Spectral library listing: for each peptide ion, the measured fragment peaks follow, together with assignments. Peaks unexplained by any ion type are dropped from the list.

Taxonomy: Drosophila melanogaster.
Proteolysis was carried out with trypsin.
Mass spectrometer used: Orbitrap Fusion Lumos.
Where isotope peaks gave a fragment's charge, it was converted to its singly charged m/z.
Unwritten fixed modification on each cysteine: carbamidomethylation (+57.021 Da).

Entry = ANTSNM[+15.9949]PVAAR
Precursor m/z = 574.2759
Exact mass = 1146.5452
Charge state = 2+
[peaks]
169.06, 177 b2-17
186.09, 286 b2
317.19, 267 y3
513.32, 1000 y5
774.38, 335 y7
861.43, 459 y8
962.47, 425 y9
Match probability: 0.90